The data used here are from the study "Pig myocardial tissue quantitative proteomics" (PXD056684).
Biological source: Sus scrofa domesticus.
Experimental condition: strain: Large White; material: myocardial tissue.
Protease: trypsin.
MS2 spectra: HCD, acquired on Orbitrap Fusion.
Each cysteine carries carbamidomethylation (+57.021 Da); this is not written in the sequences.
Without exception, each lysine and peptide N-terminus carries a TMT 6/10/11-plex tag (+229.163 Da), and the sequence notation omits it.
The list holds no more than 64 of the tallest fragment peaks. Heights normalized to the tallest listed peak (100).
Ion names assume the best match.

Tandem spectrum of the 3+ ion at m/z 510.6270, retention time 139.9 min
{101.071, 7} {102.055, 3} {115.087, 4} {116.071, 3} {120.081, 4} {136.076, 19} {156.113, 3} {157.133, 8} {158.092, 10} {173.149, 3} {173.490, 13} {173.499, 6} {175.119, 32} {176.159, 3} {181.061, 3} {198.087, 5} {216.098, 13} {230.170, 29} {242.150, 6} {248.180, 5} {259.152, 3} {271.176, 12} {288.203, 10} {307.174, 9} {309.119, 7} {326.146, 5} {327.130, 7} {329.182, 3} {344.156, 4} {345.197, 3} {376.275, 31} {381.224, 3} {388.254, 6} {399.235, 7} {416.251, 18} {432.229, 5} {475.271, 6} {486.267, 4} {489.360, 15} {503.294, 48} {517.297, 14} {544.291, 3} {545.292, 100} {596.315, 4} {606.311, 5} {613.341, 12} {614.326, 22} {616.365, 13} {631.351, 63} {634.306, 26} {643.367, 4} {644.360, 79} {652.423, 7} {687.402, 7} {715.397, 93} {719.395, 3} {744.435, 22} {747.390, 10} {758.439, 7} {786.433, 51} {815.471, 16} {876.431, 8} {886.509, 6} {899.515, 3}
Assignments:
mz,ion
101.071,Q immonium
102.055,E immonium
158.092,y1-NH3
175.119,y1
198.087,int QS-H2O
216.098,int QS
230.170,tag ion
242.150,int LQ
271.176,y2-NH3
288.203,y2
307.174,y5-H2O^2
326.146,int QSQ-H2O
329.182,int LQS
344.156,int QSQ
388.254,a1
399.235,y3-NH3
416.251,b1
486.267,y4-NH3
503.294,y4
517.297,a2
545.292,b2
613.341,y5-H2O
614.326,y5-NH3
616.365,a3
631.351,y5
644.360,b3
687.402,a4
715.397,b4
744.435,y6
758.439,a5
786.433,b5
815.471,y7
886.509,y8
899.515,b6
First choice: WEVAALQSQLR, near certain, 99%
Modifications: only the fixed ones; Chemical formula: C66[13C]4H113N18[15N]O19; Calculated monoisotopic mass: 1528.8565 Da; Cleavages seen: 9 of 10; Measured neutral mass: 1528.859 Da